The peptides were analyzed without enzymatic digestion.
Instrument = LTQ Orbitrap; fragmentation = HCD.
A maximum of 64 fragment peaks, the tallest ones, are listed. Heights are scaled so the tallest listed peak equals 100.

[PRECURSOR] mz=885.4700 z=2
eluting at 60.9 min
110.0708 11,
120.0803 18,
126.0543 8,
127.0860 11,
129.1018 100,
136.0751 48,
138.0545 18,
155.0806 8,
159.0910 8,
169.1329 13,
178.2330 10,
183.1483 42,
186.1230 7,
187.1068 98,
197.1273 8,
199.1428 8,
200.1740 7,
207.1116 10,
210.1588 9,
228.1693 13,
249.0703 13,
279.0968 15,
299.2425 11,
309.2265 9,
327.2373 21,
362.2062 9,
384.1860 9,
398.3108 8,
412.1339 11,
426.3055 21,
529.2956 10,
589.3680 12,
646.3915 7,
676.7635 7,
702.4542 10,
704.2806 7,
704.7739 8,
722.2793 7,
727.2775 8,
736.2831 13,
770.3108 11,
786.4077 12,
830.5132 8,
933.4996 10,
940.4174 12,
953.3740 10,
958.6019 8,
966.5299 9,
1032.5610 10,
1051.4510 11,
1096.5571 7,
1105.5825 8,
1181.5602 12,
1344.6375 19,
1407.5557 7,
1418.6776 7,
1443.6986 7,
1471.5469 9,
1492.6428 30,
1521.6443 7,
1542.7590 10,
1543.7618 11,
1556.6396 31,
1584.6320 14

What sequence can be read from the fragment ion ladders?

Precursor m/z = 885.4700, charge = 2+, neutral mass = 1768.925 Da.

y ladder, read from the C-terminal end, beginning with water plus a proton (19.018):
y2 249.0703: +230.0525 = tentatively D + D
y3 412.1339: +163.0636 = Y
y? 940.4174: +528.2835 = residues left unassigned
y? 1181.5602: +241.1428 = a mass that would fit L/I + Q
y? 1344.6375: +163.0773 = Y
y? 1443.6986: +99.0611 = V
y? 1542.7590: +99.0604 = V
The last y ion falls 227.17 short of MH+, which corresponds to a mass that would fit K + V

We read the b series from the N-terminus, starting from a proton (1.007):
b2 228.1693: +227.1620 = a mass that would fit K + V
b3 327.2373: +99.0680 = V
b4 426.3055: +99.0682 = V
b5 589.3680: +163.0625 = Y
b6 702.4542: +113.0862 = L/I
b7 830.5132: +128.0590 = Q
b8 958.6019: +128.0887 = K

Joining the ladders at b 958.6019 and y 412.1339: 400.20 = residues left unassigned

Result: [227.1620 Da]VVYLQK[400.20 Da]Y[230.0525 Da], incomplete where a mass is shown. L = Leu or Ile.

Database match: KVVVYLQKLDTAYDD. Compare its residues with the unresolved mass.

KV accounts for the 227.1620 gap (calc. 227.163).
LDTA accounts for the 400.20 gap (calc. 400.196).
DD accounts for the 230.0525 gap (calc. 230.054).
The whole peptide comes to 1768.925 Da, against 1768.925 measured.

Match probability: 99%
Marked peaks: 249.0703: y2, 412.1339: y3, 940.4174: y8, 1181.5602: y10, 1344.6375: y11, 1443.6986: y12, 1542.7590: y13, 228.1693: b2, 327.2373: b3, 426.3055: b4, 589.3680: b5, 702.4542: b6, 830.5132: b7, 958.6019: b8, 1051.4510: y9-17, 210.1588: b2-18, 309.2265: b3-18, 200.1740: a2, 299.2425: a3, 398.3108: a4, 362.2062: int(VVY), 136.0751: Y immonium, 1543.7618: y13 M+1